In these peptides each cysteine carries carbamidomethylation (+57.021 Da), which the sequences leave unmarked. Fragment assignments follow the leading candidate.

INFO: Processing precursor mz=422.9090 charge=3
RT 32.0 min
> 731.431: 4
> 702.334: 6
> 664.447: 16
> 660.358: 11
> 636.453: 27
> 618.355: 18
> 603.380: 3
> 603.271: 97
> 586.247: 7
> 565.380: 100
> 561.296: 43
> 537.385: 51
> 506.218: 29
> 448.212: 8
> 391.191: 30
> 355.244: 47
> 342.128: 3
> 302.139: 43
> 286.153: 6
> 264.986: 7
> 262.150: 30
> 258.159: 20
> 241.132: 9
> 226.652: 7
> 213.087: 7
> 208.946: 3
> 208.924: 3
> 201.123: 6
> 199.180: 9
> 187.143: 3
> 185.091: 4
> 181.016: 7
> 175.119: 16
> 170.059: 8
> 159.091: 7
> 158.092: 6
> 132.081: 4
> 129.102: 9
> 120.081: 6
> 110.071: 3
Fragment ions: 175.119 -> y1 +R, 262.150 -> y2 +S, 391.191 -> y3 +E, 506.218 -> y4 +D, 603.271 -> y5 +P, 302.139 -> y5 2+, 702.334 -> y6 +V, 355.244 -> b3 +RVV, 226.652 -> b4 2+ +P, 565.380 -> b5 +I, 664.447 -> b6 +V, 158.092 -> y1-NH3, 586.247 -> y5-NH3, 120.081 -> b2-NH3 2+, 537.385 -> a5, 636.453 -> a6, 185.091 -> int. PD-CO, 213.087 -> int. PD, 342.128 -> int. PDE
Shortlist: {"RVVPIVPDESR": 0.99}
PTMs: none; Monoisotopic mass: 1265.7092 Da; Error: -3.2 ppm; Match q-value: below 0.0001; Measured neutral mass: 1265.705 Da; Stretches of unproven order: R1-V3

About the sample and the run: Derived from Burkholderia sp. H5.7(2011). Conditions of this sample: strain: SRS-46; genome: SAMN08567954; material: cells; treatment: untreated (no uranium); dose: 0 µM uranium; time: 1 day; medium: 4 M medium with 0.04% yeast extract. The digest was prepared with trypsin. Spectra were acquired on Q Exactive.